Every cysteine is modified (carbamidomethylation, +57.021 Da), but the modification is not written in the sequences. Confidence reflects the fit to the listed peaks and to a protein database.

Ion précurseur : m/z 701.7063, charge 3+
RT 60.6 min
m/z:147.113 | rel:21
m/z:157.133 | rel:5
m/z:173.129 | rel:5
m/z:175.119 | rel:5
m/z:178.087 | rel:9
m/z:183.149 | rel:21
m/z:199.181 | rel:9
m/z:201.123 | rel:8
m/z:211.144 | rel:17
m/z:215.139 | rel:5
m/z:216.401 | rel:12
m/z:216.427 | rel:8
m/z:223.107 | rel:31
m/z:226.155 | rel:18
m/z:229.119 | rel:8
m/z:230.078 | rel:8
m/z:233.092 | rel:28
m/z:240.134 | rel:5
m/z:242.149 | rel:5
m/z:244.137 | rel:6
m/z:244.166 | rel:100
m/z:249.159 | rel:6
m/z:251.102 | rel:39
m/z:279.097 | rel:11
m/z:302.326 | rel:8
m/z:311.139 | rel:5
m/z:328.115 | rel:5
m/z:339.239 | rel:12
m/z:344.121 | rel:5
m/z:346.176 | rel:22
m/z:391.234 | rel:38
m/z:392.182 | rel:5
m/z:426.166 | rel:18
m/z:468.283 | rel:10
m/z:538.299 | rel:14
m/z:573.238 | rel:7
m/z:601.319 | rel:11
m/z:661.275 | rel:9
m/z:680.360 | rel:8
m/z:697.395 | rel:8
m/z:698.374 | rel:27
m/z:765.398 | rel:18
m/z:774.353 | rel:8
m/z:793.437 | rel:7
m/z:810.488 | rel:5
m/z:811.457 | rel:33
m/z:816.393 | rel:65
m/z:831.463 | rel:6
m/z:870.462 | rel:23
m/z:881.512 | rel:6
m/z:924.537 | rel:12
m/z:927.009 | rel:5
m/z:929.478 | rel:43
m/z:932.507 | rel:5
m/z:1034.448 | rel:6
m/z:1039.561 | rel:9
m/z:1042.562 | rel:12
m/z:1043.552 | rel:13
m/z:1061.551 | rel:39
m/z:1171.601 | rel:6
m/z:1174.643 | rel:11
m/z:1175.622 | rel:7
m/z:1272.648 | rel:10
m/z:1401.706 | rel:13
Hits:
  YSLPIKETEIIDYFFPK | very high, 99%
Elemental formula: C103H151N19O28
Precursor mass error: -0.2 ppm
Bonds covered: 13 of 16
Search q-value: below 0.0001
Neutral mass: 2102.097 Da
Peak labels: y1 = 147.113 | internal-SL-CO = 173.129 | internal-LP-CO = 183.149 | internal-SL = 201.123 | internal-LP = 211.144 | a2 = 223.107 | y2-H2O = 226.155 | internal-ID = 229.119 | b2-H2O = 233.092 | y2 = 244.166 | b2 = 251.102 | internal-DY = 279.097 | internal-YF = 311.139 | internal-PIK = 339.239 | b3-H2O = 346.176 | y3 = 391.234 | internal-IDY = 392.182 | internal-DYF = 426.166 | internal-PIKE = 468.283 | y4 = 538.299 | internal-DYFF = 573.238 | internal-PIKETE = 698.374 | y12²⁺ = 765.398 | y6 = 816.393 | b7 = 831.463 | y14²⁺ = 870.462 | y15²⁺ = 927.009 | y7 = 929.478 | b8 = 932.507 | y8 = 1042.562 | b9 = 1061.551 | y9 = 1171.601 | b10 = 1174.643 | y10 = 1272.648 | y11 = 1401.706

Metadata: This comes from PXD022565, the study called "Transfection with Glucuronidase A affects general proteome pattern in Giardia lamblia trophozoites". Sample origin: Giardia duodenalis assemblage B. The sample: strain: WBC6; material: trophozoites; genotype: wild type (untransfected); medium: modified TYI-S-33. Peptides were produced with trypsin as the protease. For these measurements the instrument was Q Exactive HF and fragmentation was done by HCD.